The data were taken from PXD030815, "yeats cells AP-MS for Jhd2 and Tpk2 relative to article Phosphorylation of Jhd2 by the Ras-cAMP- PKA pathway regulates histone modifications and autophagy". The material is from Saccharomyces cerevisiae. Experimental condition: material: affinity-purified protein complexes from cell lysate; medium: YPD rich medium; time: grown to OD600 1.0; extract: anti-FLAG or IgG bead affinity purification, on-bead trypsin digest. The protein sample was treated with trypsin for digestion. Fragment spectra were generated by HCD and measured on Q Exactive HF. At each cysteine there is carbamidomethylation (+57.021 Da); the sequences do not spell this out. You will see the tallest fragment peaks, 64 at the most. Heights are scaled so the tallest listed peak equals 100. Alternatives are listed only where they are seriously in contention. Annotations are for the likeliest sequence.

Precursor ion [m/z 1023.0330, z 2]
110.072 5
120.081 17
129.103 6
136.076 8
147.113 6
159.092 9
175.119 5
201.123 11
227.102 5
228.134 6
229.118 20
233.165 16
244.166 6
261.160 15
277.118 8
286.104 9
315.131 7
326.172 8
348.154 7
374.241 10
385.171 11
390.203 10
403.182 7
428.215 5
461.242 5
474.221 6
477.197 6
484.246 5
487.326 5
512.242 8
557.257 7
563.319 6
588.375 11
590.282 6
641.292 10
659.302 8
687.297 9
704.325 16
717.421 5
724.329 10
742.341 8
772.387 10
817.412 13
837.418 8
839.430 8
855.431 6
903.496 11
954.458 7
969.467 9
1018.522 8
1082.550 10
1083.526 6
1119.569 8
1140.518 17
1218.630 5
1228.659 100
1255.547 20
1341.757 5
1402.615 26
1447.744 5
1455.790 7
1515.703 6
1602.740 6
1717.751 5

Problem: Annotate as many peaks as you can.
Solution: 120.081 [immonium F], 129.103 [y1-H2O], 147.113 [y1], 159.092 [immonium W], 201.123 [int. ID-CO], 228.134 [int. NI], 229.118 [int. ID], 233.165 [a2], 261.160 [b2], 277.118 [int. FE], 315.131 [int. AEN], 326.172 [int. PID], 348.154 [int. FEA], 374.241 [y3], 390.203 [b3], 428.215 [int. AENI], 461.242 [b4], 477.197 [int. FEAE], 487.326 [y4], 588.375 [y5], 590.282 [b5], 641.292 [int. PIDWE], 687.297 [b6-NH3], 704.325 [b6], 717.421 [y6], 742.341 [int. PIDWET], 817.412 [b7], 903.496 [y7], 1018.522 [y8], 1228.659 [y10], 1341.757 [y11], 1455.790 [y12]

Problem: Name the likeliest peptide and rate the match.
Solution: IFEAENIPIDWETINIK
Posterior probability: 99%

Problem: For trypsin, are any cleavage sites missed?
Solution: None present.